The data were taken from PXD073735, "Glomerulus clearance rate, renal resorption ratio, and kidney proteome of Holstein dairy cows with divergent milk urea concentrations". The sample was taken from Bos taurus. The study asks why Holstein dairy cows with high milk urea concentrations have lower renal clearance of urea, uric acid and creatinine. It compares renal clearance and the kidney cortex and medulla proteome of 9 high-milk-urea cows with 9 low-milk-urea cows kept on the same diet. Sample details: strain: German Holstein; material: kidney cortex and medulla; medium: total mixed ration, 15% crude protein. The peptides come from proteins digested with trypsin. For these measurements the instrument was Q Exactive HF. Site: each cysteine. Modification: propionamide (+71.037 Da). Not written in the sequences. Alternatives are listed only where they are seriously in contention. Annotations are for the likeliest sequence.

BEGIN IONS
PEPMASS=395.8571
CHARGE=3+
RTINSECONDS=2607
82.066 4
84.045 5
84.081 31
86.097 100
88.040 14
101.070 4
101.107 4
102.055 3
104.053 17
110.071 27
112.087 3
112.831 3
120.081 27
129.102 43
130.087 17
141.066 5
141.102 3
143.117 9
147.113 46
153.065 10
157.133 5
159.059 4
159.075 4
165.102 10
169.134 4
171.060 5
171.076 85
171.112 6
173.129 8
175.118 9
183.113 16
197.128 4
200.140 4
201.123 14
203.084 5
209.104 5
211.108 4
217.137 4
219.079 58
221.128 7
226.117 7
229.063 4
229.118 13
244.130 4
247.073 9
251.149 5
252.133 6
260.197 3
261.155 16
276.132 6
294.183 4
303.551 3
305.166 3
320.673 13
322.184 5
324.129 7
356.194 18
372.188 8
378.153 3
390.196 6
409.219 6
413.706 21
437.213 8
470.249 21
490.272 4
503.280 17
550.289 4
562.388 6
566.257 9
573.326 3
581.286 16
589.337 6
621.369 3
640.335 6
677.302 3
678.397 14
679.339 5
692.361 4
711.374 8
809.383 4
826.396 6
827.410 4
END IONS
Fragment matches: {"y1 +K": 147.113, "y2 +N": 261.155, "y3 +E": 390.196, "y4 +L": 503.280, "y5 +H": 640.335, "y5^2": 320.673, "y6 +A": 711.374, "y6^2": 356.194, "y7 +D": 826.396, "y7^2": 413.706, "y8^2 +L": 470.249, "b2 +DM": 247.073, "y1-H2O": 129.102, "y1-NH3": 130.087, "y2-NH3": 244.130, "y3-H2O": 372.188, "y7-NH3": 809.383, "b2-H2O": 229.063, "a1": 88.040, "a2": 219.079, "internal LD-CO": 201.123, "internal AH": 209.104, "internal LD": 229.118, "internal HL": 251.149, "internal AHL": 322.184, "internal DAH": 324.129, "internal LDAH": 437.213, "imm E-H2O": 84.045, "imm K-NH3": 84.081, "imm L/I": 86.097, "imm K": 101.107, "imm E": 102.055, "imm M": 104.053, "imm H": 110.071}
Possible identities: {"DMLDAHLENK": "99%"}
Theoretical neutral mass: 1184.5496 Da
Explained intensity: 61%
Backbone bonds with an ion: 8 of 9
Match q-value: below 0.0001
Observed mass: 1184.549 Da
Order not fixed by the main ion series: D1-M2